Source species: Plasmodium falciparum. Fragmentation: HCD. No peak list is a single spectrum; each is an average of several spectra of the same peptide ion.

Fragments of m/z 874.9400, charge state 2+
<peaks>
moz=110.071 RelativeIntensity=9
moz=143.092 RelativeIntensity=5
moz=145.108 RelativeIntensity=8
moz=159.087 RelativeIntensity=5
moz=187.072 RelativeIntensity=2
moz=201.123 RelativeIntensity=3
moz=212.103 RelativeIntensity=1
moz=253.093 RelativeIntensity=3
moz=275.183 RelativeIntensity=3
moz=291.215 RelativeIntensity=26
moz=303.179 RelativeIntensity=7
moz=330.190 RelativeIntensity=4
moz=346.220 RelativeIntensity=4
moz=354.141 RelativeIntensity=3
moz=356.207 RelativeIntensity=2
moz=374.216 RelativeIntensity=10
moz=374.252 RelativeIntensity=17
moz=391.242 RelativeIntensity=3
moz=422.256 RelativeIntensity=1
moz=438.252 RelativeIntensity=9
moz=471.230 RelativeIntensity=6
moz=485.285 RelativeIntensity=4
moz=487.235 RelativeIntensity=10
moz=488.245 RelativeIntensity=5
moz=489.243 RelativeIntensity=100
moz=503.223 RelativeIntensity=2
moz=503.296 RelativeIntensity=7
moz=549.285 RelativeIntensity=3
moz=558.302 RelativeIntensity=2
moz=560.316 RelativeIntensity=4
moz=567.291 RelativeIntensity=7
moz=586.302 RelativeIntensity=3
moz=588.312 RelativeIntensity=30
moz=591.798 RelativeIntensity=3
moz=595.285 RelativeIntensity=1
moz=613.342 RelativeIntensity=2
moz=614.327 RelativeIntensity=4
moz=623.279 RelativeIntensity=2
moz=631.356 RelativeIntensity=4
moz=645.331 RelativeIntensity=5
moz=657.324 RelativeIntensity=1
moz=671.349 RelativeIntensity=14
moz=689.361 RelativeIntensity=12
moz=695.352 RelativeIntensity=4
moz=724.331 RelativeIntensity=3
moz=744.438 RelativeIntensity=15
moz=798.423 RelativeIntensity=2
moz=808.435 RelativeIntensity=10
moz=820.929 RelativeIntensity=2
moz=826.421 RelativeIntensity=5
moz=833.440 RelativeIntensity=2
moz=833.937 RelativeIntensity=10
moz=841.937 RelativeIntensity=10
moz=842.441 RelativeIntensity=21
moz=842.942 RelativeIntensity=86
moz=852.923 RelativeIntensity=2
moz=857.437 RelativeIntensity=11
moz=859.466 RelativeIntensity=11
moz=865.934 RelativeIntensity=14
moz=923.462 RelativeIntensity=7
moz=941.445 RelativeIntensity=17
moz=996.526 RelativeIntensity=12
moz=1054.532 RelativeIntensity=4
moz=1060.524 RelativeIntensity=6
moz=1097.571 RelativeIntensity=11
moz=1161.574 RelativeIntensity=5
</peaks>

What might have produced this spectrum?
[iTRAQ4plex]-GTADVTHDLQEM[Oxidation]K[iTRAQ4plex]
Certainty: confident

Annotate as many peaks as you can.
* 110.071 = imm H
* 145.108 = intact tag
* 187.072 = AD internal
* 201.123 = VT internal
* 253.093 = HD internal
* 275.183 = a2
* 291.215 = y1
* 303.179 = b2
* 346.220 = a3
* 354.141 = THD internal
* 356.207 = b3-18
* 374.216 = b3
* 374.252 = y2-64
* 438.252 = y2
* 471.230 = b8(2+)
* 489.243 = b4
* 503.296 = y3-64
* 549.285 = y3-18
* 560.316 = a5
* 567.291 = y3
* 588.312 = b5
* 591.798 = b10(2+)
* 631.356 = y4-64
* 671.349 = b6-18
* 689.361 = b6
* 695.352 = y4
* 744.438 = y5-64
* 798.423 = a7
* 808.435 = y5
* 826.421 = b7
* 842.942 = precursor-64(2+)
* 859.466 = y6-64
* 865.934 = precursor-18(2+)
* 923.462 = y6
* 941.445 = b8
* 996.526 = y7-64
* 1054.532 = b9
* 1060.524 = y7
* 1097.571 = y8-64
* 1161.574 = y8

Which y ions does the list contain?
y1, y2, y3, y4, y5, y6, y7 and y8.

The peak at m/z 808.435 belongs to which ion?
At m/z 808.435: y5, corresponding to the last 5 residues (LQEMK), charge 1+.

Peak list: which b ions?
b2, b3, b4, b5, b6, b7, b8, b9 and b10.